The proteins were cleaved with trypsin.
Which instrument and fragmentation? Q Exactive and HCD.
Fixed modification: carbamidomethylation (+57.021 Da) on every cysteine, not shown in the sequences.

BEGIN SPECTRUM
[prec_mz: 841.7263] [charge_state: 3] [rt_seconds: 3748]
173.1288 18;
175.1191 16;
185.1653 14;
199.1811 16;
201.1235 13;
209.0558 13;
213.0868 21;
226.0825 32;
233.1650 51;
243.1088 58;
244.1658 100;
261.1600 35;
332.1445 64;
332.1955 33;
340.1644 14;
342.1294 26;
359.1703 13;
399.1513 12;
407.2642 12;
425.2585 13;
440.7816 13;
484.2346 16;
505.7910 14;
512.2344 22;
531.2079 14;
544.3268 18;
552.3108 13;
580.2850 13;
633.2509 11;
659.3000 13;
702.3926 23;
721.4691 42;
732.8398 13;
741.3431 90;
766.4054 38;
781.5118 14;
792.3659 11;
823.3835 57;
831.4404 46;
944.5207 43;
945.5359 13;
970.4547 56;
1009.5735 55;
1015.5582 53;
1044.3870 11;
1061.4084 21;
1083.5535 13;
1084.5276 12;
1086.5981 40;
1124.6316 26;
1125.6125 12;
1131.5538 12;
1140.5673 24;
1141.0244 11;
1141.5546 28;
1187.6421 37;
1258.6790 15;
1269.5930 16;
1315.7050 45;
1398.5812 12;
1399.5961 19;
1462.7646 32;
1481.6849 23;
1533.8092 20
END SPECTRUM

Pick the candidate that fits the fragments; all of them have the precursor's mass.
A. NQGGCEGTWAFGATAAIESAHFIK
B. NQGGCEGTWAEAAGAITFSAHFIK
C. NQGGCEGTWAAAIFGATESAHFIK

Option A. Matches among the b and y ions: 15 for A, 8 for B and 9 for C.

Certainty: confident
Explained peaks:
| m/z | ion |
|---|---|
| 407.26 | y3 |
| 544.33 | y4 |
| 702.39 | y6 |
| 831.44 | y7 |
| 944.52 | y8 |
| 1015.56 | y9 |
| 1086.60 | y10 |
| 1187.64 | y11 |
| 1258.68 | y12 |
| 1315.71 | y13 |
| 1462.76 | y14 |
| 1533.81 | y15 |
| 1141.02 | y22++ |
| 243.11 | b2 |
| 1061.41 | b10 |
| 226.08 | b2-NH3 |
| 1044.39 | b10-NH3 |
| 359.17 | TWA internal |